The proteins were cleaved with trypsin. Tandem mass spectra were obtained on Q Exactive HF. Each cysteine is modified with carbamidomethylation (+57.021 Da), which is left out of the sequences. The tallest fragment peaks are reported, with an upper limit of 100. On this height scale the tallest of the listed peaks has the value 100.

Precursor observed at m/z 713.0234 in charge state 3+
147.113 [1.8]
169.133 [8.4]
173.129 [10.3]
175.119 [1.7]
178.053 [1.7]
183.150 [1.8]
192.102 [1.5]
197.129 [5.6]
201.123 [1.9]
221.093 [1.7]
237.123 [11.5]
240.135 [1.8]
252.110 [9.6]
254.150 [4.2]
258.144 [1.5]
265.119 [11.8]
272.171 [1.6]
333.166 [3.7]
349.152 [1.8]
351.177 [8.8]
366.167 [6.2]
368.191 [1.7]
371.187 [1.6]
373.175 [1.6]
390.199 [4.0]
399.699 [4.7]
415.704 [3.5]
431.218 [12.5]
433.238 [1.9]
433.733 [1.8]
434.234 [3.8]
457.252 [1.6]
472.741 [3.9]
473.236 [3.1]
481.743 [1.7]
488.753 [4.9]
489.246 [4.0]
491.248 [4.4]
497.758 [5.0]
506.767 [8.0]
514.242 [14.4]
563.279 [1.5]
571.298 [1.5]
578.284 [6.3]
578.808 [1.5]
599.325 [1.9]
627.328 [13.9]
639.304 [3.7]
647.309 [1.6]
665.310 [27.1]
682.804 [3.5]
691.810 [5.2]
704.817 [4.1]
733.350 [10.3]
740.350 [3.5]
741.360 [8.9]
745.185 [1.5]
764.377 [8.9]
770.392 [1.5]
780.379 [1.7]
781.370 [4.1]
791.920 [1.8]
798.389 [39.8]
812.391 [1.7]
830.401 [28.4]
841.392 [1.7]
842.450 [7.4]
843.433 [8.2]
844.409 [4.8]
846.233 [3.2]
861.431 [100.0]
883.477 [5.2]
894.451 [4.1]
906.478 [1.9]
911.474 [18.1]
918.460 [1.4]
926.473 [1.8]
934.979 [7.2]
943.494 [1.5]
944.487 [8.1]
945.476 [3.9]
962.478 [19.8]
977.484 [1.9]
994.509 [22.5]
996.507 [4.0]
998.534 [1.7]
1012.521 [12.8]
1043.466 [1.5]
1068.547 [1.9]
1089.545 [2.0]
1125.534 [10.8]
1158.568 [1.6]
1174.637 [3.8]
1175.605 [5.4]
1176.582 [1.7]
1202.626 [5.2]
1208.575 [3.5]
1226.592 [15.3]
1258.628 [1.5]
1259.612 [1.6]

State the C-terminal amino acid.
Lysine (K).

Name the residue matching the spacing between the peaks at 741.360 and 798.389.
Between the peaks lies a gap of 57.029, matching glycine (G), for which the residue mass is 57.021.

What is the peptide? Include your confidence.
HNVYINGITYTPVSSTNEK
Certainty: 0.99
Alternative assignments: none

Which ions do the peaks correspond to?
147.113  y1
390.199  y3
491.248  y4
578.284  y5
665.310  y6
764.377  y7
861.431  y8
431.218  y8^2
962.478  y9
481.743  y9^2
1125.534  y10
563.279  y10^2
1226.592  y11
943.494  y17^2
252.110  b2
351.177  b3
514.242  b4
627.328  b5
741.360  b6
371.187  b6^2
798.389  b7
399.699  b7^2
911.474  b8
1012.521  b9
506.767  b9^2
1175.605  b10
258.144  y2-18
373.175  y3-17
473.236  y4-18
237.123  y4-18^2
647.309  y6-18
843.433  y8-18
844.409  y8-17
944.487  y9-18
472.741  y9-18^2
1208.575  y11-18
934.979  y17-17^2
333.166  b3-18
780.379  b7-18
781.370  b7-17
894.451  b8-17
994.509  b9-18
497.758  b9-18^2
1158.568  b10-17
1258.628  b11-18
1259.612  b11-17
770.392  a7
883.477  a8
169.133  internal PV-28
197.129  internal PV
265.119  internal TY
366.167  internal TYT

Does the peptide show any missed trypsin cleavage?
Count: 0.

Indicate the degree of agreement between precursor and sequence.
theoretical_mz=713.0235; error=-0.2 ppm.